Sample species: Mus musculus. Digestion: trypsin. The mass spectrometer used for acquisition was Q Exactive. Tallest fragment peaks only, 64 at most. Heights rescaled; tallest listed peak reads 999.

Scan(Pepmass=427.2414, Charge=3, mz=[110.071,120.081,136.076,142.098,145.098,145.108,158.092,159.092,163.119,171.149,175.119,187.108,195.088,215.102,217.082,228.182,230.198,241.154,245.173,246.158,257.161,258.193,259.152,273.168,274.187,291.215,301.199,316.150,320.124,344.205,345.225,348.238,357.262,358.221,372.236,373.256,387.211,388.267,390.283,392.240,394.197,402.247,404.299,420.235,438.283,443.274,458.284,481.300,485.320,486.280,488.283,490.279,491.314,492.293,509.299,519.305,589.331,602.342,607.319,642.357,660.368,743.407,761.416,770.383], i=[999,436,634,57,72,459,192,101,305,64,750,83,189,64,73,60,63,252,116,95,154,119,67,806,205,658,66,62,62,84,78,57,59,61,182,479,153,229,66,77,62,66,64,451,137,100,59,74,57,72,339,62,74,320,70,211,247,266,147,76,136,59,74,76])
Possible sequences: {"(+144.10)-QFVTATDVVR": "99%"}
Molecular formula: C54[13C]3H94N15[15N]O17 | Theoretical neutral mass: 1278.7054 Da | Intensity explained: 49% | Cleavages seen: 9 of 9 | From protein: Plastin-2 (Lcp1, Q61233) | Residues: 348-357 | Precursor neutral mass: 1278.702 Da
Identified fragments: {"120.081": "F immonium", "145.108": "whole tag", "158.092": "y1-NH3", "175.119": "y1", "187.108": "int. DV-CO", "215.102": "int. DV", "217.082": "int. TD", "245.173": "a1", "257.161": "y2-NH3", "273.168": "b1", "274.187": "y2", "316.150": "int. TDV", "373.256": "y3", "392.240": "a2", "420.235": "b2", "488.283": "y4", "491.314": "a3", "519.305": "b3", "589.331": "y5", "602.342": "b4-H2O", "642.357": "y6-H2O", "660.368": "y6", "743.407": "y7-H2O", "761.416": "y7"}